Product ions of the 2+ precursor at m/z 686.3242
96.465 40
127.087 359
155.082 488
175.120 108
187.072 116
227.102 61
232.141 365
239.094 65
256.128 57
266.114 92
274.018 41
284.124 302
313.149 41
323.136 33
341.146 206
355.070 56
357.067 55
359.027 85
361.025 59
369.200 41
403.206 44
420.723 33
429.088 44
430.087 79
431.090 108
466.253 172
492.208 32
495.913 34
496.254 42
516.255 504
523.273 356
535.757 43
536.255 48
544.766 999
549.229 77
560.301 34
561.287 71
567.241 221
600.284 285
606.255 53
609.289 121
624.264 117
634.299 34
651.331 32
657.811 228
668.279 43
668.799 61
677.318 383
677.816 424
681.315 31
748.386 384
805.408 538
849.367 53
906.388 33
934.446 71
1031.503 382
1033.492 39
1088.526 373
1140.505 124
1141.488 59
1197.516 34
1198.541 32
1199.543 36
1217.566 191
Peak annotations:
127.087  a2
155.082  b2
175.120  y1
187.072  internal EG
227.102  internal PE
232.141  y2
256.128  a3
266.114  b3-H2O
284.124  b3
313.149  a4
323.136  b4-H2O
341.146  b4
369.200  y3
403.206  y8 2+
466.253  y4
516.255  y10 2+
523.273  y5
535.757  y11-H2O 2+
536.255  y11-NH3 2+
544.766  y11 2+
549.229  b6-H2O
567.241  b6
600.284  y12-H2O 2+
606.255  b7-H2O
609.289  y12 2+
624.264  b7
634.299  y6-NH3
651.331  y6
657.811  y13 2+
677.318  prec-H2O 2+
677.816  prec-NH3 2+
748.386  y7
805.408  y8
849.367  b9
906.388  b10
934.446  y9
1031.503  y10
1088.526  y11
1140.505  b12
1217.566  y12
Best hit: GPEGPEGPQGPHGR (99%)
Elemental formula: C57H86N20O20
Monoisotopic mass: 1370.6327 Da
Mass error: +0.8 ppm
Matched intensity: 88%
Bond coverage: 13 of 13
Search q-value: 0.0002
Protein match: Cle-1 (WBGene00096046, A0A2A6CIR4)
Organism: Pristionchus pacificus
Neutral mass: 1370.634 Da
Stretches of unproven order: none

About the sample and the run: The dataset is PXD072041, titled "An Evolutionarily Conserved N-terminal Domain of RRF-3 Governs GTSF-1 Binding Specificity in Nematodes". Organisms in this study: Caenorhabditis briggsae and Pristionchus pacificus. Gravid adult lysate immunoprecipitation; short SDS-PAGE run, in-gel trypsin digestion, StageTip desalting; nano-LC C18 94 min gradient on Q Exactive Plus, top 10 data-dependent acquisition, label-free quantification with MaxQuant. Protease: trypsin. Spectra were recorded on Q Exactive Plus using HCD fragmentation.